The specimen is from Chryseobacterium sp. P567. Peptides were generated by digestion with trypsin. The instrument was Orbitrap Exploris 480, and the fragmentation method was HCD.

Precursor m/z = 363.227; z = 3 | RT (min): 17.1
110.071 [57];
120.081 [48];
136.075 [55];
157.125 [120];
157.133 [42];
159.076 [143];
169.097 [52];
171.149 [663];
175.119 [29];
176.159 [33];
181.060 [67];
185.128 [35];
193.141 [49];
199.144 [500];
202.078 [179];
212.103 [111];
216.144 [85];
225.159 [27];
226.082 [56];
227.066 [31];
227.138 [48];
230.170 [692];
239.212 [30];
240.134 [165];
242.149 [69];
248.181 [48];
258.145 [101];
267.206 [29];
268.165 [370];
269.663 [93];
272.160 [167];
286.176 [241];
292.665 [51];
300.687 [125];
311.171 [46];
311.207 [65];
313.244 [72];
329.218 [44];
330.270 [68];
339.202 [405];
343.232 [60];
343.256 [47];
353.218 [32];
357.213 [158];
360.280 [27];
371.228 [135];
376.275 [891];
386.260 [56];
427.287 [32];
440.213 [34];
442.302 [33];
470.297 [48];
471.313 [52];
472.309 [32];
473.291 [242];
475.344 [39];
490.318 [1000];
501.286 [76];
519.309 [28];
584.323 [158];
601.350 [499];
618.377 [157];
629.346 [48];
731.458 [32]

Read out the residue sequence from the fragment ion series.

With m/z 363.227 and charge 3+, the precursor has a neutral mass of 1086.659 Da.

y ladder as read from the C-terminus, with water plus a proton (19.018) as the base:
y1 376.275: +357.257 = K(+229.16)
y2 490.318: +114.043 = N
y3 618.377: +128.059 = Q
y4 731.458: +113.081 = L/I
End of the y ladder to MH+: 356.21 = an unresolved gap

In the b series, reading runs from the N-terminus and begins at a proton (1.007):
b2 199.144: +198.137 = a gap consistent with V + V
b3 286.176: +87.032 = S
b4 357.213: +71.037 = A
b5 470.297: +113.084 = L/I
Taking water and the last b ion from MH+ leaves 599.36 = an unresolved gap

Putting the steps together: {198.137}SALQNK[+229.1629]. This is not a full sequence. Leu and Ile weigh the same, so both are written L.

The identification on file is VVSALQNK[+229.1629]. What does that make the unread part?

198.137 Da is VV, whose residues add up to 198.137.
Whole peptide: calculated 1086.660 Da, measured 1086.659.

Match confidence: 99%
Ion assignments: 157.133 is int AL-CO, 159.076 is int SA, 171.149 is a2, 185.128 is int AL, 199.144 is b2, 230.170 is tag ion, 240.134 is int VSA-H2O, 242.149 is int LQ, 258.145 is int VSA, 268.165 is b3-H2O, 272.160 is int SAL, 286.176 is b3, 329.218 is a4, 339.202 is b4-H2O, 357.213 is b4, 371.228 is int VSAL, 376.275 is y1, 442.302 is a5, 470.297 is b5, 472.309 is y2-H2O, 473.291 is y2-NH3, 490.318 is y2, 601.350 is y3-NH3, 618.377 is y3, 731.458 is y4